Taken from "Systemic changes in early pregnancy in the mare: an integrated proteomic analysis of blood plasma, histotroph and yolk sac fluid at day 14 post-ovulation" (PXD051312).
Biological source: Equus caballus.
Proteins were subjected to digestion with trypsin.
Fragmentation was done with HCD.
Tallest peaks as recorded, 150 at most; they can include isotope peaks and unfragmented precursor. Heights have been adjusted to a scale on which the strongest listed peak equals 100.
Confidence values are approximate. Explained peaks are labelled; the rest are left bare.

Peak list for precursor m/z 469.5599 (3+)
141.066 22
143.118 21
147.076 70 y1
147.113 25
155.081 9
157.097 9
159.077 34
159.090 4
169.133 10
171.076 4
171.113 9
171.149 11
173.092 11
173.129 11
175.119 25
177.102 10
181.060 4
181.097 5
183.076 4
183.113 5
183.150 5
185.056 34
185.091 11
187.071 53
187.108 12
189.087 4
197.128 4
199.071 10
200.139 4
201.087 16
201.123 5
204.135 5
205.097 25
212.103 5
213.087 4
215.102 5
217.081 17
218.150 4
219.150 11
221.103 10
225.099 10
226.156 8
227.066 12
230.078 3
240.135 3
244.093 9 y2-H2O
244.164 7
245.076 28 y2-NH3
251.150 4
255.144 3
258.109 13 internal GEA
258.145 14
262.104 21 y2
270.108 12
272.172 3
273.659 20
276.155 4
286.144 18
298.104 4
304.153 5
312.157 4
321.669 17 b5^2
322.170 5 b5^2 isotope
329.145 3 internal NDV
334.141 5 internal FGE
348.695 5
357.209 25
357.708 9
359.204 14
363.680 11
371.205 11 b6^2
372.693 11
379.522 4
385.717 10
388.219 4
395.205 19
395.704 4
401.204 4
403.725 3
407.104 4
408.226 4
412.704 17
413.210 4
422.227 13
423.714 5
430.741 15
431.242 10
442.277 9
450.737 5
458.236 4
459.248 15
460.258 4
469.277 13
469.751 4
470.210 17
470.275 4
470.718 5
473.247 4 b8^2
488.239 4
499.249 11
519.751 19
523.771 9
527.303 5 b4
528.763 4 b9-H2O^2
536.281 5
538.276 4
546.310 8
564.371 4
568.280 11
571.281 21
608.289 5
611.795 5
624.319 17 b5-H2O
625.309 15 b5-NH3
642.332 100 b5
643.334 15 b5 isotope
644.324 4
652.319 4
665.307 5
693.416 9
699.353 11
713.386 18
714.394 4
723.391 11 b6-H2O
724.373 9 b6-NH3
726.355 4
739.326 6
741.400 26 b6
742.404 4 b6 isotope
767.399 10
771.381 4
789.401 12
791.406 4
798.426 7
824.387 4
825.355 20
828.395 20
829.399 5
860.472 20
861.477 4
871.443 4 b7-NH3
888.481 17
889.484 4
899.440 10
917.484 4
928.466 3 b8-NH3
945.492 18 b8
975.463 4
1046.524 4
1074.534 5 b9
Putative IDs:
1. RKQNDVFGEADQ - very high, 99%
Chemical formula: C58H91N19O22
Monoisotopic mass: 1405.6586 Da
Precursor error: -0.5 ppm
Explained intensity: 26%
Cleavages seen: 7 of 11
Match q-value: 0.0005
Taxon: Equus caballus
Neutral mass: 1405.658 Da
Residues the ladder does not order: R1-N4, F7-G8